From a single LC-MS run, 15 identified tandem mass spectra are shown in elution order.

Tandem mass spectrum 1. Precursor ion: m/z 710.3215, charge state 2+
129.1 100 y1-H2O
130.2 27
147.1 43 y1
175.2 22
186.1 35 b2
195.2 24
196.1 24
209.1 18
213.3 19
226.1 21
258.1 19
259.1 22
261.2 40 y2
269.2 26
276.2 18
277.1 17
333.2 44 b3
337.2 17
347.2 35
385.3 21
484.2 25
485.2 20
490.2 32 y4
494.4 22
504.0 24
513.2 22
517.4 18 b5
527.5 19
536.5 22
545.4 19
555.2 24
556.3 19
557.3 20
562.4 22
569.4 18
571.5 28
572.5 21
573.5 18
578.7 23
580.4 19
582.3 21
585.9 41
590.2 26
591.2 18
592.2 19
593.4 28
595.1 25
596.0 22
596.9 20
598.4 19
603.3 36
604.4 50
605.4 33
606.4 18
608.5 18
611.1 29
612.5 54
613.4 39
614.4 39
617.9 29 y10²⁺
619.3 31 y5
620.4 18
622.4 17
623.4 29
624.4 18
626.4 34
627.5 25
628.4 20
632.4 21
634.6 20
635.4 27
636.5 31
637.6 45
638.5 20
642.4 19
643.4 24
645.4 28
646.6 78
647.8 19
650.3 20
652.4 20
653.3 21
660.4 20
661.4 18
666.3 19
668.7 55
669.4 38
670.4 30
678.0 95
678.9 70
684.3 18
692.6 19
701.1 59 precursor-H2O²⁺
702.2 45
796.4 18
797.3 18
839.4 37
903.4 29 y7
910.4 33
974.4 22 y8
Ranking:
- ANM[Oxidation]LAHM[Oxidation]ETQNK (near certain)
Neutral mass: 1418.628 Da

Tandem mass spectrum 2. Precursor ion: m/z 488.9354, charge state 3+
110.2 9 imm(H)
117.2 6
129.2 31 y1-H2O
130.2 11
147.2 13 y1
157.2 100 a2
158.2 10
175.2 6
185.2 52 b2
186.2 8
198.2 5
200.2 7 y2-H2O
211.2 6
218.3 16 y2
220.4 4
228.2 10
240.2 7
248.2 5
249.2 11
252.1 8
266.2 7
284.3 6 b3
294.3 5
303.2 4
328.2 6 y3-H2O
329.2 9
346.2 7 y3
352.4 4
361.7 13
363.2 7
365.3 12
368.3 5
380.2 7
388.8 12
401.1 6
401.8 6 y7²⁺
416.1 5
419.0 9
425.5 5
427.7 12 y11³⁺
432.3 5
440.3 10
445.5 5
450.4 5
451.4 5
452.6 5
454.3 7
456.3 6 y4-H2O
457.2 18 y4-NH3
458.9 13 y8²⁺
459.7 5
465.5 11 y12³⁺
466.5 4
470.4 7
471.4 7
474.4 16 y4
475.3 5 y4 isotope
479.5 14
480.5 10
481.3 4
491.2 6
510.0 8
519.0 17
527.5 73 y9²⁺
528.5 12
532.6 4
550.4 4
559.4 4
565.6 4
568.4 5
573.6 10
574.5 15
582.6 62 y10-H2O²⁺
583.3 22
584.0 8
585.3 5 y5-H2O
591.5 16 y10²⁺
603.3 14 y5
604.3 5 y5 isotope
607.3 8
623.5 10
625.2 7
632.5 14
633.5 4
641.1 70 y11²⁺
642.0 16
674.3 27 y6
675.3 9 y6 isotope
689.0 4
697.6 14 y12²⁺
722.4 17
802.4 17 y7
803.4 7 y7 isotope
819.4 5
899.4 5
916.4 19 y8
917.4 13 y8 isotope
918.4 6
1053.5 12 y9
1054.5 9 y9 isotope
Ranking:
- ALVQHNKAEQQAK (near certain)
Neutral mass: 1463.784 Da

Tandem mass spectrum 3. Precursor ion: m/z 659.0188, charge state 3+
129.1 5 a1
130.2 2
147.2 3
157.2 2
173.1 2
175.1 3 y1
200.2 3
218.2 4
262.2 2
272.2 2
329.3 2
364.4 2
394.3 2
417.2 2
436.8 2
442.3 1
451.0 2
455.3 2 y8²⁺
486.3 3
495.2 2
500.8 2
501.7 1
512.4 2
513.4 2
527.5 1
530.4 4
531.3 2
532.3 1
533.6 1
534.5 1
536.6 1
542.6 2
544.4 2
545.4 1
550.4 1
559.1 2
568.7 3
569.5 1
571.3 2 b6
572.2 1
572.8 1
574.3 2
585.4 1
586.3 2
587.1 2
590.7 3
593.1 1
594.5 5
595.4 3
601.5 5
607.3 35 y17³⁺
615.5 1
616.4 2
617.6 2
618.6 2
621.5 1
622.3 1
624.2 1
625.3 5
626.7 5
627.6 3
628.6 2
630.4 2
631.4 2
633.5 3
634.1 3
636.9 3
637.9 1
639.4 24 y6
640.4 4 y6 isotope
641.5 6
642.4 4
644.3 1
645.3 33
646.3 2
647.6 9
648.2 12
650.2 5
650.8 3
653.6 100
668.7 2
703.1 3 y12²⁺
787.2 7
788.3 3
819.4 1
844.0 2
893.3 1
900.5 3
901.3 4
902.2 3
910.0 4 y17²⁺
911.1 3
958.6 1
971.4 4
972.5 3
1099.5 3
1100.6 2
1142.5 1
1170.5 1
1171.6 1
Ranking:
- RGGGNERPQNNRPAAKPR (near certain)
Neutral mass: 1974.035 Da

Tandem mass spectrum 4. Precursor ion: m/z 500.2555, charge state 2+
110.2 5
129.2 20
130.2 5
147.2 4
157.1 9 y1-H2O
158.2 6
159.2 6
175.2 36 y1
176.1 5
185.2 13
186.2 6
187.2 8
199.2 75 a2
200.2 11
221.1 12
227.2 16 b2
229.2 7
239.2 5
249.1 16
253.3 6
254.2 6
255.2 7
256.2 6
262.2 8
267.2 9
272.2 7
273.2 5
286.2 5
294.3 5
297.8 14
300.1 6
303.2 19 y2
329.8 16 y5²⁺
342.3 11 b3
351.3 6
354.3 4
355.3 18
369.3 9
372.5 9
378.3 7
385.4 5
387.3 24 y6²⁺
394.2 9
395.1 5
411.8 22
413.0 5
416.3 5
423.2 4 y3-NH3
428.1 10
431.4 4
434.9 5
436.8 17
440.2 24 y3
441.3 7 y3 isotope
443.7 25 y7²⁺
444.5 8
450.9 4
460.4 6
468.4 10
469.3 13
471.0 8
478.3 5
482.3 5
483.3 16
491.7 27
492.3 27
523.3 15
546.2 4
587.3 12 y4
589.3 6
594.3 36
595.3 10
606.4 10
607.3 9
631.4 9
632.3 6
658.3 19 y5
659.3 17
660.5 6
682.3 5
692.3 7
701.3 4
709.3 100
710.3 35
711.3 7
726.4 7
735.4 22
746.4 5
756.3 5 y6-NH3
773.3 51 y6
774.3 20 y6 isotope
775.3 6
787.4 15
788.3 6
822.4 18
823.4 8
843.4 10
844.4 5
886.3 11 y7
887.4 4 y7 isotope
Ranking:
- LLDAM[Oxidation]HQR (near certain)
Neutral mass: 998.496 Da

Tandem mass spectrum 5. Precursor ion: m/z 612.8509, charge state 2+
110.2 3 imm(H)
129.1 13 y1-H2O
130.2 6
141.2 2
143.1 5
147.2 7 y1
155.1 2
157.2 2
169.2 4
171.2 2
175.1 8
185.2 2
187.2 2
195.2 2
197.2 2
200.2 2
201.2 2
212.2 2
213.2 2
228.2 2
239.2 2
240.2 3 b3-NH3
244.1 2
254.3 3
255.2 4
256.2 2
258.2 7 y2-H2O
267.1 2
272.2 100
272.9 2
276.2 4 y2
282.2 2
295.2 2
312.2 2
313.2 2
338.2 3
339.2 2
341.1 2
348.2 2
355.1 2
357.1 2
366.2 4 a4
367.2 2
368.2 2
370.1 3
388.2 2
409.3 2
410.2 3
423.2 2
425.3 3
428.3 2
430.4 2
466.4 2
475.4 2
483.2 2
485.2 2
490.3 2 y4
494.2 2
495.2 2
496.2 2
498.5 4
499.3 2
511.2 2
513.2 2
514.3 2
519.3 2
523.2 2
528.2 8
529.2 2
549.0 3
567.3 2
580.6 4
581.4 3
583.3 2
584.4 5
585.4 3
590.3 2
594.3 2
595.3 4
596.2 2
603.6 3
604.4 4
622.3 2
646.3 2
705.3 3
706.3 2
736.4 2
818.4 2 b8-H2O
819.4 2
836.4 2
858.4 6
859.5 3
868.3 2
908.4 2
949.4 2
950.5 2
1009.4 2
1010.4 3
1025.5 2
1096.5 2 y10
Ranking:
- KAGHEVITIEK (near certain)
Neutral mass: 1223.687 Da

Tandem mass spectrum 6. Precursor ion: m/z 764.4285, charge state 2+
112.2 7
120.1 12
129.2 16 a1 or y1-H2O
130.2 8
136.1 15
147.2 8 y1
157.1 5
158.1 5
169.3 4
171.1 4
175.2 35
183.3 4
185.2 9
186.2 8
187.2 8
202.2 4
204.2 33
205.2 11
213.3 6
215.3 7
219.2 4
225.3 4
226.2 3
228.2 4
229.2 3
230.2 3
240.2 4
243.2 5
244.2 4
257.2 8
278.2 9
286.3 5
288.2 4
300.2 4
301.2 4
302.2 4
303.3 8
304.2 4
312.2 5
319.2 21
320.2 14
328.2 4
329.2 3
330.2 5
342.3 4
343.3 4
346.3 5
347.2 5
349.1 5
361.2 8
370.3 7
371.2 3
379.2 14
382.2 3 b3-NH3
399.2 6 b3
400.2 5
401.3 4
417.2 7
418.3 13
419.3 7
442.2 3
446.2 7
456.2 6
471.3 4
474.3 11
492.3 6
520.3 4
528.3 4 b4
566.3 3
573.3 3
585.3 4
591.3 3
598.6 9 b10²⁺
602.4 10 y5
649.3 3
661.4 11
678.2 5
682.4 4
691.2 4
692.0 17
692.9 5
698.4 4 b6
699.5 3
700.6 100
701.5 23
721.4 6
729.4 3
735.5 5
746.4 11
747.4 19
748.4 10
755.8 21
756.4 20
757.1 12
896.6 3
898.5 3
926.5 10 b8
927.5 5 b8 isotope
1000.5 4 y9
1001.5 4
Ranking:
- RLEEGLVELRGEK (very likely)
Neutral mass: 1526.842 Da

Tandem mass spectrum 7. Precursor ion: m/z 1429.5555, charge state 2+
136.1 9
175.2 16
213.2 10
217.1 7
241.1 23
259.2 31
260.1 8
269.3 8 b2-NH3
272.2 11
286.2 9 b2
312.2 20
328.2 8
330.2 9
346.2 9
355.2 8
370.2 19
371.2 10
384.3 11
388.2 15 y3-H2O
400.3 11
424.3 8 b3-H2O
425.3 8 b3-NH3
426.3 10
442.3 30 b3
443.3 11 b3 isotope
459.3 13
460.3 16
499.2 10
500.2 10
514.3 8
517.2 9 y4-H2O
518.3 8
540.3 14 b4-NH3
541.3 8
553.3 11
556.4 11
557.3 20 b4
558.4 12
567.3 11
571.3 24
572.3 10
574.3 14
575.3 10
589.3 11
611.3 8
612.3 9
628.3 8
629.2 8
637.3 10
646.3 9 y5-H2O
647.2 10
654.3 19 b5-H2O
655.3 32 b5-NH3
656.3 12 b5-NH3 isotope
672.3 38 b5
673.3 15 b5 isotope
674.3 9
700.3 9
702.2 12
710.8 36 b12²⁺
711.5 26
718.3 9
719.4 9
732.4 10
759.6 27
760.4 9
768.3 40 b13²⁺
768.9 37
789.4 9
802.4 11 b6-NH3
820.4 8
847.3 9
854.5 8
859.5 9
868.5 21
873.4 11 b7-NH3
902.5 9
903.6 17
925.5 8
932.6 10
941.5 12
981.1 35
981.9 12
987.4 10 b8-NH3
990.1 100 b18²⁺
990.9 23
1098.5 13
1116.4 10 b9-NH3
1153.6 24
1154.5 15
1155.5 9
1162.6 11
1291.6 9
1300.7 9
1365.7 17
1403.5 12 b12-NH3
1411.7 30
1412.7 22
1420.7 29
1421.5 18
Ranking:
- ERRDDFANETADDAEAGDSEEEEEE (near certain)
Neutral mass: 2857.096 Da

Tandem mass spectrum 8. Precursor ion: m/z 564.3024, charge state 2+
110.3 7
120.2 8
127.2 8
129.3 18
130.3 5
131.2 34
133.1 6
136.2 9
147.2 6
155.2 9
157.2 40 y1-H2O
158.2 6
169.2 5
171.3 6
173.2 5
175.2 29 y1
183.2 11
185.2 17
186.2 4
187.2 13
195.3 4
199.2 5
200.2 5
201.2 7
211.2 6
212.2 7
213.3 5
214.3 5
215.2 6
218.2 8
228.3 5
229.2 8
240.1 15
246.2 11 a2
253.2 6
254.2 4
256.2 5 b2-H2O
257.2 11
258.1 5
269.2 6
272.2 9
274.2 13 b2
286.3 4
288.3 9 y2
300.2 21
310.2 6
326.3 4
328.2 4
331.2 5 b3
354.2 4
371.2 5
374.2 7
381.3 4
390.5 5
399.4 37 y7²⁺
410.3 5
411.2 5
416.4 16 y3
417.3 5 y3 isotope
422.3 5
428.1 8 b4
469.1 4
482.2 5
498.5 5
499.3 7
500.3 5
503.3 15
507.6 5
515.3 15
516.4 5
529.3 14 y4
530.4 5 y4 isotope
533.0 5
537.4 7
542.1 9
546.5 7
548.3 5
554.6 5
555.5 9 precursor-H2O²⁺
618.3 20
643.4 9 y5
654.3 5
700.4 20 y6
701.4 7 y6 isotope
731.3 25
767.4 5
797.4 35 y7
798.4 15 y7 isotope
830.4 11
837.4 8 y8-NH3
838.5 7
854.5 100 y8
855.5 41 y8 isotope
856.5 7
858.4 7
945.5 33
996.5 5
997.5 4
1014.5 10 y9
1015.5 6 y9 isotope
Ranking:
- LC[Carbamidomethyl]GPGNIQIR (near certain)
Neutral mass: 1126.590 Da

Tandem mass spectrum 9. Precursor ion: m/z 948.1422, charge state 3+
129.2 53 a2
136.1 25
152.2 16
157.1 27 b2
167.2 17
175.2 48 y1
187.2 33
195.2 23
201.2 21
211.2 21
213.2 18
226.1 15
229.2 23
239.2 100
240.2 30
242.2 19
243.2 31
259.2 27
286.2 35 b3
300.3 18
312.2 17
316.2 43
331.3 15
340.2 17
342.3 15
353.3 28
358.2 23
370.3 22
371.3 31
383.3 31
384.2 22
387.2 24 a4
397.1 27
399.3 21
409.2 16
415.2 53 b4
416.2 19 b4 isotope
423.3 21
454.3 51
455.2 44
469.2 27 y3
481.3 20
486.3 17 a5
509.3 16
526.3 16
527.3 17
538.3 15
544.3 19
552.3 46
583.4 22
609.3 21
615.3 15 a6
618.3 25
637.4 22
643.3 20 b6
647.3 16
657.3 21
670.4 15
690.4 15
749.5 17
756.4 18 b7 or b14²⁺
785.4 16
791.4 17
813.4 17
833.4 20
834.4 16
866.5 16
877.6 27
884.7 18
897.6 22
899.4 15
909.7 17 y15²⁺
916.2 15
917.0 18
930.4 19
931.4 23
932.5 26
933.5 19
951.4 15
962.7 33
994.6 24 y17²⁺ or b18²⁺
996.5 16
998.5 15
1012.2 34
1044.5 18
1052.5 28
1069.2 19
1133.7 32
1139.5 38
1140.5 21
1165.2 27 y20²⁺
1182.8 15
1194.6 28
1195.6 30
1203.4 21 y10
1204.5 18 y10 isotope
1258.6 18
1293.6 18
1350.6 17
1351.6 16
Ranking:
- VGEEVEIVGIKETQKSTC[Carbamidomethyl]TGVEM[Oxidation]FR (very likely)
Neutral mass: 2841.405 Da

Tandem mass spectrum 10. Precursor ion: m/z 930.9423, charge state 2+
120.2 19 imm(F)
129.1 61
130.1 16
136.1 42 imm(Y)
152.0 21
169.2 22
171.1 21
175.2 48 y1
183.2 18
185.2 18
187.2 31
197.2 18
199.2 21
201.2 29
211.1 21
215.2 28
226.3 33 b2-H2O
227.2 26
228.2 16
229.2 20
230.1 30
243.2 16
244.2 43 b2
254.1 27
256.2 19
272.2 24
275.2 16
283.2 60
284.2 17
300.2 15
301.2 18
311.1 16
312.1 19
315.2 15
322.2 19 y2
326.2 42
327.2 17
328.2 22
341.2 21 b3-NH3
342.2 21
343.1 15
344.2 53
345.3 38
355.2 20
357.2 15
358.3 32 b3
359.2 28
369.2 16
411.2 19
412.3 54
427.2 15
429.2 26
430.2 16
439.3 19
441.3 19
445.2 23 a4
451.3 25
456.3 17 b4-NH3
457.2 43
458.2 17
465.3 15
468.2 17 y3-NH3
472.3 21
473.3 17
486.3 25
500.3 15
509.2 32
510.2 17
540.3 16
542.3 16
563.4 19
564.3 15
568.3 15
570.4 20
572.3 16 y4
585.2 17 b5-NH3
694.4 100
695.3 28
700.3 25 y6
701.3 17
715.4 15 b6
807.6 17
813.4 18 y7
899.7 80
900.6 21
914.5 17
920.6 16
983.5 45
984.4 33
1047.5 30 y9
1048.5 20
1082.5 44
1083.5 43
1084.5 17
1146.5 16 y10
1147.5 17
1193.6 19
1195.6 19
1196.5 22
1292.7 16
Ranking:
- DKNDEIVSM[Oxidation]LGASYFR (near certain)
Neutral mass: 1859.870 Da

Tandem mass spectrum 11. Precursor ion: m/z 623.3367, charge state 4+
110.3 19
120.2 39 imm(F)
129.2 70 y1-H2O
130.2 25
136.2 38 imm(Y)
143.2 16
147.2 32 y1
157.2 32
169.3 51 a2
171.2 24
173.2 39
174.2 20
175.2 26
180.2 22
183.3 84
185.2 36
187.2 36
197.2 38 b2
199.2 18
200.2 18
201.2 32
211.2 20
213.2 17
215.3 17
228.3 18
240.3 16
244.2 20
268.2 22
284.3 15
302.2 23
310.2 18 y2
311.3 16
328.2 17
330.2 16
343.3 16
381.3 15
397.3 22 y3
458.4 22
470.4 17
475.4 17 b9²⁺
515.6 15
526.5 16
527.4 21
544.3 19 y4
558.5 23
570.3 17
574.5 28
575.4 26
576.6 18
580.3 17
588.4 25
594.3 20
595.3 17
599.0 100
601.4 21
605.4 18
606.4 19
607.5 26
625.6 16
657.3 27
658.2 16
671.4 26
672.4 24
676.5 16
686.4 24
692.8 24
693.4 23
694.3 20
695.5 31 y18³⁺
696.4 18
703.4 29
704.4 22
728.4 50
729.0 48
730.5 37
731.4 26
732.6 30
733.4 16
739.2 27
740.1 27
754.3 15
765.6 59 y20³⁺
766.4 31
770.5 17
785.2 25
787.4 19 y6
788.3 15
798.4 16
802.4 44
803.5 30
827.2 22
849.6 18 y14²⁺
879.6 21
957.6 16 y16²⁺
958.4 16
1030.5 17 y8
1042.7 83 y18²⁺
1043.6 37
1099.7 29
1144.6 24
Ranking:
- VPPIGITDRGELVLDKDQFSYK (near certain)
Neutral mass: 2489.318 Da

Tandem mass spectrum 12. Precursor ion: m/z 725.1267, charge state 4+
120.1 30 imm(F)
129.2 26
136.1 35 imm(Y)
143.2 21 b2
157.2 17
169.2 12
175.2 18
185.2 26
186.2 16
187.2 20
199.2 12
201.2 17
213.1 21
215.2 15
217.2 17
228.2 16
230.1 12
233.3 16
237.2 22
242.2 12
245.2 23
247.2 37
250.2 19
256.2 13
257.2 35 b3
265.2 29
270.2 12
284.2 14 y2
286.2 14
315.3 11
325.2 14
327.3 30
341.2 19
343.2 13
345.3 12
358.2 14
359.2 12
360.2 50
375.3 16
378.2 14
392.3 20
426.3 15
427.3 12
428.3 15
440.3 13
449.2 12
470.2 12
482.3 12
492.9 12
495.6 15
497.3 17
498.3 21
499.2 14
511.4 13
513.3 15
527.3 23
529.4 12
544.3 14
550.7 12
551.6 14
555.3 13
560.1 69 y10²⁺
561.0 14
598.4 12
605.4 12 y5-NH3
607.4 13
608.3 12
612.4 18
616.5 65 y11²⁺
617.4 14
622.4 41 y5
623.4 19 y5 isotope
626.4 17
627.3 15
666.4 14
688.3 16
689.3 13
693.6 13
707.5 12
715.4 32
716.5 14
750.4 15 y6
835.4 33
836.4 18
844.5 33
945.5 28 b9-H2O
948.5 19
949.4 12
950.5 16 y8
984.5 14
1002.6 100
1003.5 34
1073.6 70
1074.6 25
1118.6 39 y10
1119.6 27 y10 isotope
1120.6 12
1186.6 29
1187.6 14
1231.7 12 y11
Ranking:
- AANYPFIADDM[Oxidation]DNLVLPASLKPLQHK (near certain)
Neutral mass: 2896.478 Da

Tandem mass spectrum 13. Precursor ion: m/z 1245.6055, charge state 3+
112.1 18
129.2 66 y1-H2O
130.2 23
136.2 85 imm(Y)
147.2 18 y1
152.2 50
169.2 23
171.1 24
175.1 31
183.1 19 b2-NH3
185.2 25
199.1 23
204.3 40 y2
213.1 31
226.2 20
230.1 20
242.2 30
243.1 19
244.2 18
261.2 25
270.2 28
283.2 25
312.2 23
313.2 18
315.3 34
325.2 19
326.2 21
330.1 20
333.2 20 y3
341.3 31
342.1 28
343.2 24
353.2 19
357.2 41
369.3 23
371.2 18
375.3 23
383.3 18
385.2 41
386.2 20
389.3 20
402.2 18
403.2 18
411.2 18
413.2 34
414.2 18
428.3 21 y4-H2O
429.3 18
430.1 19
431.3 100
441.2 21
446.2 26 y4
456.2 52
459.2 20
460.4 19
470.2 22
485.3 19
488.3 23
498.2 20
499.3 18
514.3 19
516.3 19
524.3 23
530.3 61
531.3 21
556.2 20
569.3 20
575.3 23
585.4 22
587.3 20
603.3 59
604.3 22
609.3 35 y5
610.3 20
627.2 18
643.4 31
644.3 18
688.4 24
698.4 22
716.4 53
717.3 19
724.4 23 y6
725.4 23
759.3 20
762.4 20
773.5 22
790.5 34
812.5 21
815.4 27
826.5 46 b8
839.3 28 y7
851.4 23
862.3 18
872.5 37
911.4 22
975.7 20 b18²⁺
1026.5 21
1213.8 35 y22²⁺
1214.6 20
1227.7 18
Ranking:
- KAPTADLEDDRPSLPDEVALGVTYDNIDDYLEGK (very likely)
Neutral mass: 3733.795 Da

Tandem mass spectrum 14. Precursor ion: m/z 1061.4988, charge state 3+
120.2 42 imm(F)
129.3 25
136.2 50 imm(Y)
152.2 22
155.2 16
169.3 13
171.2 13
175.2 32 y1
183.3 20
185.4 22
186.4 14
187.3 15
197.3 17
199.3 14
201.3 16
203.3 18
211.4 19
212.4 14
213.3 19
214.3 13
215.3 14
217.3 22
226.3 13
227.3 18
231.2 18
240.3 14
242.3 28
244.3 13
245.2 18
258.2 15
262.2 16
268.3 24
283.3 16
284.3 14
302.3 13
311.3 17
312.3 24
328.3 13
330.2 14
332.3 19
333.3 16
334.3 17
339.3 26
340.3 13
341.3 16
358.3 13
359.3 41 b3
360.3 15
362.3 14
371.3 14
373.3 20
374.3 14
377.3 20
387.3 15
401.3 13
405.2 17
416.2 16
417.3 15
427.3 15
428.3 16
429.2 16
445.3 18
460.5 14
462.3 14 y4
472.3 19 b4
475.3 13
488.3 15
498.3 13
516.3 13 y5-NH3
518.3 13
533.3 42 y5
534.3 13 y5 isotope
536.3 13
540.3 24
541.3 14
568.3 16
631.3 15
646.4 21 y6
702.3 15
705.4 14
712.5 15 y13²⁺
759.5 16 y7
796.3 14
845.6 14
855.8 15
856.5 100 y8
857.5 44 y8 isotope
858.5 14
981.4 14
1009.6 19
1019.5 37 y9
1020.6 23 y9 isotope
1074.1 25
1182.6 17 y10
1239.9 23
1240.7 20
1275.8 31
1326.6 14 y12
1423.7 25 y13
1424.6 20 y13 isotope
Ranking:
- TEQLYDTLFTTSDDEPGSYYPLIAESAR (near certain)
Neutral mass: 3181.475 Da

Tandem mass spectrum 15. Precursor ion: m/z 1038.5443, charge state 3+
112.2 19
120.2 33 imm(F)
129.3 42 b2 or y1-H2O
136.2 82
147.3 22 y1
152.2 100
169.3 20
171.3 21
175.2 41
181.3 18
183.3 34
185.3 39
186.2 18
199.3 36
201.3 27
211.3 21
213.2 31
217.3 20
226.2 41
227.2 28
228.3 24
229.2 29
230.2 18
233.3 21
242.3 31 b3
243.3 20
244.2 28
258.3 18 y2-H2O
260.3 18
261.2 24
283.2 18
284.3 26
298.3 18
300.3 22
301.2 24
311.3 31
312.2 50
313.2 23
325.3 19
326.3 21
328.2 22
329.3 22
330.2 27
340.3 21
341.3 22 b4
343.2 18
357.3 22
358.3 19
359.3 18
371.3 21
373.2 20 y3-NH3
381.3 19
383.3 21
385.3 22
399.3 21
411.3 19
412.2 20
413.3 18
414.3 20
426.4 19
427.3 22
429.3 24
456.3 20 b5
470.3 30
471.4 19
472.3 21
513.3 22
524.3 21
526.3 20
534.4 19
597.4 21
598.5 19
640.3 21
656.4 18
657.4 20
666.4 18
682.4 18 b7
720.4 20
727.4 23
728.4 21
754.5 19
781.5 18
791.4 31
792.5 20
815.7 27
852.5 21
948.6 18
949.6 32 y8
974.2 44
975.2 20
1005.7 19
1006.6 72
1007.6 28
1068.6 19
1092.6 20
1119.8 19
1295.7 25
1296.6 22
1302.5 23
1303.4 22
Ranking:
- AGLVDILGASGAENVQGEVQQKLDLFANEK (very likely)
Neutral mass: 3112.611 Da

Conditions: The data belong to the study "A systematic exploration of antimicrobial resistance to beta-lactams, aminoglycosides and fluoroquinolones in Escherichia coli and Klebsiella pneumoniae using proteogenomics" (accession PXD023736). Sampled organism(s): Escherichia coli. Overnight Mueller-Hinton II broth cultures pelleted; lysis in deoxycholate buffer with heat and sonication, reduction, alkylation, acetone precipitation, trypsin digestion; nano-LC C18 90-min gradient, Orbitrap Fusion Lumos DDA, HCD with ion trap MS/MS. Recorded for this sample: material: cell pellet; medium: Mueller-Hinton II broth; time: overnight culture. Protease used: trypsin. MS2 spectra: HCD, acquired on Orbitrap Fusion Lumos. Expect fragment mass errors of up to 0.5 m/z.